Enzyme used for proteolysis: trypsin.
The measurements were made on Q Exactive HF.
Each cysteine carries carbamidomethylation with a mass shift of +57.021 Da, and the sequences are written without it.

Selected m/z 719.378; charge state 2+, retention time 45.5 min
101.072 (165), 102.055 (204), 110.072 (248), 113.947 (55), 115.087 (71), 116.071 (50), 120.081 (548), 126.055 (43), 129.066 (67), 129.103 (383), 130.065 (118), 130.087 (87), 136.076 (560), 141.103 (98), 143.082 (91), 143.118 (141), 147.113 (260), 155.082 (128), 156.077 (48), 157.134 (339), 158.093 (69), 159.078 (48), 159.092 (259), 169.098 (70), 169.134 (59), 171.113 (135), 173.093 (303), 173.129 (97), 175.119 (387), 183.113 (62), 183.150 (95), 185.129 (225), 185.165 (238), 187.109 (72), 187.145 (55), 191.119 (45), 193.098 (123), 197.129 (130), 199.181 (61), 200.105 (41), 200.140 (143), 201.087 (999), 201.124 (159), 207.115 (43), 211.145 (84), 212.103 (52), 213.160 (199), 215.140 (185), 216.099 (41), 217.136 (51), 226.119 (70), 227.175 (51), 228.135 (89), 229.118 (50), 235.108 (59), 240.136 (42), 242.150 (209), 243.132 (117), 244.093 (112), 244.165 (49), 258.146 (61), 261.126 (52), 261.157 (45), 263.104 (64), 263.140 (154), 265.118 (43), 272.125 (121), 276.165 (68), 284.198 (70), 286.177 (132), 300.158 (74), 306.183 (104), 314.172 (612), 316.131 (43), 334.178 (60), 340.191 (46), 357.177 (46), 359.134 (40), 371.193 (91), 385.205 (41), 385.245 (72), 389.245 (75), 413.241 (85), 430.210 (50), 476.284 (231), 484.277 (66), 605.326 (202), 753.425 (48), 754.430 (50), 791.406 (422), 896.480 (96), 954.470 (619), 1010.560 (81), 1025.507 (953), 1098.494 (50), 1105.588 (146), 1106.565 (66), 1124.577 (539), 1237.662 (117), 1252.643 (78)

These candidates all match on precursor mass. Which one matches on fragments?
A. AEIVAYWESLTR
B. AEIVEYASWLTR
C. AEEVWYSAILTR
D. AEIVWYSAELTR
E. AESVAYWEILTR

Which one? A, AEIVAYWESLTR. For the b and y ions, the match counts are 13 for A, 10 for B, 5 for C, 9 for D and 5 for E.

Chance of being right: 99%
Matched peaks: 102.055 -> imm E; 136.076 -> imm Y; 143.118 -> int VA-CO; 158.093 -> y1-NH3; 159.092 -> imm W; 171.113 -> int VA; 173.093 -> a2; 173.129 -> int SL-CO; 175.119 -> y1; 183.113 -> int SL-H2O; 185.165 -> int IV-CO; 187.145 -> int LT-CO; 197.129 -> int LT-H2O; 201.087 -> b2; 201.124 -> int SL; 207.115 -> int AY-CO; 213.160 -> int IV; 215.140 -> int LT; 235.108 -> int AY; 243.132 -> int EI; 276.165 -> y2; 284.198 -> int IVA; 286.177 -> a3; 314.172 -> b3; 316.131 -> int WE; 334.178 -> int VAY; 385.245 -> a4; 413.241 -> b4; 476.284 -> y4; 484.277 -> b5; 605.326 -> y5; 791.406 -> y6; 954.470 -> y7; 1025.507 -> y8; 1106.565 -> y9-H2O; 1124.577 -> y9; 1237.662 -> y10